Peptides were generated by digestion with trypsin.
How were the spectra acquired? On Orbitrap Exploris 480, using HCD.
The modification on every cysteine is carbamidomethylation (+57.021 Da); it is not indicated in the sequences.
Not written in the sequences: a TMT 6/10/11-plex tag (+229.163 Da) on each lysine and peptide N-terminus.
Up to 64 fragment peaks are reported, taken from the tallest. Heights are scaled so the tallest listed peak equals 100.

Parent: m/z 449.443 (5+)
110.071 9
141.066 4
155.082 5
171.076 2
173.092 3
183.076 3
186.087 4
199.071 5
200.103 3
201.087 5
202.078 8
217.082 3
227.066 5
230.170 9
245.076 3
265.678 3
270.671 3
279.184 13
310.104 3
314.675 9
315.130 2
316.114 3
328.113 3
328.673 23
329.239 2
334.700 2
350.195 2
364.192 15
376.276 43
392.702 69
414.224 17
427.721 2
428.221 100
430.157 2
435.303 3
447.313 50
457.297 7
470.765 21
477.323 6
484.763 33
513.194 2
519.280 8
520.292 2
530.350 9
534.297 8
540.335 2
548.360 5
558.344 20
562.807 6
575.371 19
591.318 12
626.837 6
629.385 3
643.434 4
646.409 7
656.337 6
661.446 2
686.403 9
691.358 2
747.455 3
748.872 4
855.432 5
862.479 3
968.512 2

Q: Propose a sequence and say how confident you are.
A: TMGHAGAIVGGAEDTAQAK, probability 99%

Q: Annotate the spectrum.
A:
376.276 → y1+ +K
447.313 → y2+ +A
575.371 → y3+ +Q
646.409 → y4+ +A
747.455 → y5+ +T
862.479 → y6+ +D
519.280 → b3+ +TMG
656.337 → b4+ +H
328.673 → b4++
364.192 → b5++ +A
392.702 → b6++ +G
855.432 → b7+ +A
428.221 → b7++
968.512 → b8+ +I
484.763 → b8++
534.297 → b9++ +V
562.807 → b10++ +G
591.318 → b11++ +G
626.837 → b12++ +A
691.358 → b13++ +E
748.872 → b14++ +D
558.344 → y3-NH3+
629.385 → y4-NH3+
155.082 → internal TA-H2O
173.092 → internal TA
183.076 → internal AE-H2O
186.087 → internal GGA
199.071 → internal DT-H2O
200.103 → internal AQ
201.087 → internal AE
217.082 → internal DT
227.066 → internal ED-H2O
245.076 → internal ED
315.130 → internal GGAE
316.114 → internal AED
110.071 → immonium H
230.170 → cleaved tag

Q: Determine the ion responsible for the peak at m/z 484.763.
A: Peak at m/z 484.763, assigned b8++: the first 8 residues (TMGHAGAI), charge 2+.

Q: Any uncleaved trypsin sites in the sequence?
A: No.

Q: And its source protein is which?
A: Succinate--CoA ligase [ADP-forming] subunit alpha (sucD, A0A1Z3W3T2, Chryseobacterium indologenes), residues 245 to 263; number of other genes with the same peptide: 1.